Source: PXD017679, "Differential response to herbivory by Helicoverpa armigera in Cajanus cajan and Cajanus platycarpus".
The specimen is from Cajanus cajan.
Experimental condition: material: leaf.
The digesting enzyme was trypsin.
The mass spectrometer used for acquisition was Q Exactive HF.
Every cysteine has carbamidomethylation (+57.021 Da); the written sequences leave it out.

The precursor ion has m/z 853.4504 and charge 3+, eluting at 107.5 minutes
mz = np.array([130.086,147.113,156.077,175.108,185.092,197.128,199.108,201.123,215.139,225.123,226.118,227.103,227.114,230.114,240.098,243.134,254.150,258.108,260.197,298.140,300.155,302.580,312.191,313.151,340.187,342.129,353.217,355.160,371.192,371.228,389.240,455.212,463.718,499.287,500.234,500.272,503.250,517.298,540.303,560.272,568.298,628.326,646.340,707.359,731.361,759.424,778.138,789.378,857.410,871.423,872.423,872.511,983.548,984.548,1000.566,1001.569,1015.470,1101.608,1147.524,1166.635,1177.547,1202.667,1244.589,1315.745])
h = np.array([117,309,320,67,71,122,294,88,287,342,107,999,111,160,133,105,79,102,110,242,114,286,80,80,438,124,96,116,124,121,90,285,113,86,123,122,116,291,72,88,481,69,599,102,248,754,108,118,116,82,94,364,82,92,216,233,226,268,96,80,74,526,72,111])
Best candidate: LDPEIYGPAESAITTQIIEQEIK (prob. 99%)
Elemental formula: C114H184N26O40
Monoisotopic mass: 2557.3163 Da
Mass error: +5.1 ppm
Share of listed intensity explained: 79%
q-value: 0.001
Protein: Lipoxygenase (KK1_021865, A0A151TMH0)
Taxon: Cajanus cajan
Measured neutral mass: 2557.329 Da
Interpreted peaks: 130.086 y1-NH3, 147.113 y1, 197.128 int. IT-H2O, 199.108 int. PE-CO, 201.123 a2, 215.139 int. IT, 225.123 int. EI-H2O, 226.118 int. GPA, 227.103 int. PE, 230.114 int. TQ, 240.098 int. EQ-H2O, 243.134 int. EI, 258.108 int. EQ, 260.197 y2, 298.140 int. PAE, 340.187 int. PEI, 342.129 int. DPE, 355.160 int. GPAE, 371.192 int. IEQ, 371.228 y3-H2O, 389.240 y3, 455.212 b4, 499.287 y4-H2O, 500.234 int. IEQE, 500.272 y4-NH3, 503.250 int. PEIY, 517.298 y4, 540.303 a5, 560.272 int. PEIYG, 568.298 b5, 628.326 y5-H2O, 646.340 y5, 731.361 b6, 759.424 y6, 872.511 y7, 983.548 y8-NH3, 984.548 y8-NH3 M+1, 1000.566 y8, 1001.569 y8 M+1, 1101.608 y9, 1202.667 y10, 1315.745 y11